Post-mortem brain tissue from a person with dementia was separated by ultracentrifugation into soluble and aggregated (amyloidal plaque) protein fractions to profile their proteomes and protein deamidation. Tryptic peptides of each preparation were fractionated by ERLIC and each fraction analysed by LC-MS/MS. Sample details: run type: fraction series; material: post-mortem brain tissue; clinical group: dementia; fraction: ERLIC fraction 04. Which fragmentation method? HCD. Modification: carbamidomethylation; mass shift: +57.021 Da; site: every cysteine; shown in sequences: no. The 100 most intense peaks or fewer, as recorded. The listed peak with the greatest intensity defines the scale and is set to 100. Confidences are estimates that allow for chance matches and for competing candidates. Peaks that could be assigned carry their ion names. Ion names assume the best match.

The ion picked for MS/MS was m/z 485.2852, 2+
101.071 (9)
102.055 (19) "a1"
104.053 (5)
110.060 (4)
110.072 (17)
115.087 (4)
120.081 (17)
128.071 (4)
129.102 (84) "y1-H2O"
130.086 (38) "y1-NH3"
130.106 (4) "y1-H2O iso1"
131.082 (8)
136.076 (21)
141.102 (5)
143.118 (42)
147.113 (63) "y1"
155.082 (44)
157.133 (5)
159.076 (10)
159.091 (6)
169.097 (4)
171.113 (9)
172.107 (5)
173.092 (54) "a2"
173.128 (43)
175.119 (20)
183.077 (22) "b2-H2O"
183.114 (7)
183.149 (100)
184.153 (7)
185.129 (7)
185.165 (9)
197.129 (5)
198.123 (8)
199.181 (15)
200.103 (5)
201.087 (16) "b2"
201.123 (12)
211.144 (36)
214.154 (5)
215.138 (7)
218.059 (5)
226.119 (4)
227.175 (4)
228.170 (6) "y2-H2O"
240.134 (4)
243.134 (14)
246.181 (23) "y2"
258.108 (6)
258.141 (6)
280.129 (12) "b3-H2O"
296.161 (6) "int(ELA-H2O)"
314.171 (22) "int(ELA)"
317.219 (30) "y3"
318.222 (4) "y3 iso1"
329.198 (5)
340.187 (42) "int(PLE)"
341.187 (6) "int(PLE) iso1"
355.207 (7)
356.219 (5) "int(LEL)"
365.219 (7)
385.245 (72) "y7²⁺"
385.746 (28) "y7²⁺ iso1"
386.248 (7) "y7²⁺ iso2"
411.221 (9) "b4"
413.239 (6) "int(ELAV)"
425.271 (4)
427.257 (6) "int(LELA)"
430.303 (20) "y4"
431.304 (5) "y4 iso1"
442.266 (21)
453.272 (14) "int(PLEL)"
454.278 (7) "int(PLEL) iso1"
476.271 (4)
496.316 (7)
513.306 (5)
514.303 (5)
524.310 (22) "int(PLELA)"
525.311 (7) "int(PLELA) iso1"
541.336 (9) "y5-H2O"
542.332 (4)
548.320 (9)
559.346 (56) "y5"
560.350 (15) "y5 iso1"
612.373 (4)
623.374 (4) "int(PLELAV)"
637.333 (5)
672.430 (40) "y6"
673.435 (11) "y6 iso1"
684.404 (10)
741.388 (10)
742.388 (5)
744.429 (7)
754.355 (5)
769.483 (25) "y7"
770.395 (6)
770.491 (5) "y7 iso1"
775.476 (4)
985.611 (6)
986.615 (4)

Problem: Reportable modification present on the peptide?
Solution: Yes, this peptide carries acetylation on the N-terminus.

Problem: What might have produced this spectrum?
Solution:
#1 (ac)-SAPLELAVK, confident

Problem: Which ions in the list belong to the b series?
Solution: b2 and b4.

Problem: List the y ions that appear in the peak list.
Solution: y1, y2, y3, y4, y5, y6 and y7.